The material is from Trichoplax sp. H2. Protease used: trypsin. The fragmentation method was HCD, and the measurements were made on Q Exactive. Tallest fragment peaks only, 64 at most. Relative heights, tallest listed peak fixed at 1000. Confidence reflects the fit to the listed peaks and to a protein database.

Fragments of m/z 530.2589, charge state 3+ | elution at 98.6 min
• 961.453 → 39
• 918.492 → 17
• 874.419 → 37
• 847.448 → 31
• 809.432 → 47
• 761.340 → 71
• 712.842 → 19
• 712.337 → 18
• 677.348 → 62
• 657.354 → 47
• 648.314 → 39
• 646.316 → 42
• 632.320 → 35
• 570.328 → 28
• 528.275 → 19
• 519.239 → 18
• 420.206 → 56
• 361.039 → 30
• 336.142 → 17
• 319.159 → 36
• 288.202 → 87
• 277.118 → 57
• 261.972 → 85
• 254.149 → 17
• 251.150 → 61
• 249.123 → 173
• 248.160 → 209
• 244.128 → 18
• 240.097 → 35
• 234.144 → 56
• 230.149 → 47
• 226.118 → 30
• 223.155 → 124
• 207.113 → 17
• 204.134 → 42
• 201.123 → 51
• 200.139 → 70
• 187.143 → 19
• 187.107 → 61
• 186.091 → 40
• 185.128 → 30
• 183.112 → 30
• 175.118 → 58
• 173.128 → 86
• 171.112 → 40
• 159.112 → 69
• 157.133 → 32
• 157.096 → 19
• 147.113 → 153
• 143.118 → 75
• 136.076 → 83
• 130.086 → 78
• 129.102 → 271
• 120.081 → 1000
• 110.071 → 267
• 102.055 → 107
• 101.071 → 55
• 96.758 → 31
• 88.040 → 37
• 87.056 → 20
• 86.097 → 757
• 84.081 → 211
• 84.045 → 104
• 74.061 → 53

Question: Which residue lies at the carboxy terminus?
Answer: Lysine, written K.

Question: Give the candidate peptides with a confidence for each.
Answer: FEQEHAGLGSLGDTK, probability 0.99

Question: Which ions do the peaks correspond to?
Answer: 74.061 y_1 2+, 84.045 imm E-H2O, 84.081 imm K-NH3, 86.097 imm L/I, 88.040 imm D, 101.071 imm Q, 102.055 imm E, 110.071 imm H, 120.081 imm F, 129.102 y_1-H2O, 130.086 y_1-NH3, 143.118 internal GL-CO, 147.113 y_1, 171.112 internal GL, 173.128 internal SL-CO, 183.112 internal SL-H2O, 201.123 internal SL, 230.149 y_2-H2O, 248.160 y_2, 249.123 a_2, 277.118 b_2, 336.142 b_5 2+, 420.206 y_4, 528.275 y_11 2+, 648.314 y_13-NH3 2+, 677.348 y_7, 712.337 y_14-H2O 2+, 712.842 y_14-NH3 2+, 847.448 y_9, 918.492 y_10